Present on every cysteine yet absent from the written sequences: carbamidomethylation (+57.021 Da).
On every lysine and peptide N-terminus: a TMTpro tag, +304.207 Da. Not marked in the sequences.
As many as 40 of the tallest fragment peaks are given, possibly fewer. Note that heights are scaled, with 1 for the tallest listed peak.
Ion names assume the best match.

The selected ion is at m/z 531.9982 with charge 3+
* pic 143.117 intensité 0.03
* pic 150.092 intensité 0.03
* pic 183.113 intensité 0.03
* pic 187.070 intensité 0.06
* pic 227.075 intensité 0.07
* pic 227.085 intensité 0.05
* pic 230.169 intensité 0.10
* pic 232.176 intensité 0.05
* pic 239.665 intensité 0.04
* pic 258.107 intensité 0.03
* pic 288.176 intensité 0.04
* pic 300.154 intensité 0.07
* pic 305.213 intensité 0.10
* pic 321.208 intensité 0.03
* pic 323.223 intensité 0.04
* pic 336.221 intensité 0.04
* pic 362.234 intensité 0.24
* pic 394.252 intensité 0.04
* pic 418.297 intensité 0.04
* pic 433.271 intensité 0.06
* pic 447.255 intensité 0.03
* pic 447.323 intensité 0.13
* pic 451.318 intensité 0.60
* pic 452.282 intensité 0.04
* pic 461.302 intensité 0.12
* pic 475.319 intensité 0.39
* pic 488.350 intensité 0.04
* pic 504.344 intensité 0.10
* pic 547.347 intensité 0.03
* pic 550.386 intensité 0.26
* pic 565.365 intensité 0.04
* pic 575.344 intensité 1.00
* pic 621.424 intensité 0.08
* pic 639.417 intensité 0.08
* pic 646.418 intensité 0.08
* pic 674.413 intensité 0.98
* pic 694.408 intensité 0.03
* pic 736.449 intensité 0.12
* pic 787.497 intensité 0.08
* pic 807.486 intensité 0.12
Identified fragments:
ion	m/z
internal-AD	187.07
internal-ADA	258.11
internal-LAD	300.15
cleaved tag	305.21
b1	362.23
y1	451.32
b2	461.30
a3	547.35
y2	550.39
b3	575.34
y3	621.42
a4	646.42
b4	674.41
y4	736.45
b5	787.50
y5	807.49
Assignment: GVNVLADAVK
Probability: 0.99
Alternatives: n/a
Modified residues: only the fixed ones
Chemical formula: C59[13C]14H126N14[15N]4O20
Mass error: -1.2 ppm
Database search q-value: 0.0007
Stretches of unproven order: none

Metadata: Protease: trypsin. The instrument was Orbitrap Exploris 480. Peaks come from MaxQuant's processed lists, in which most multiply charged fragments are given as 1+.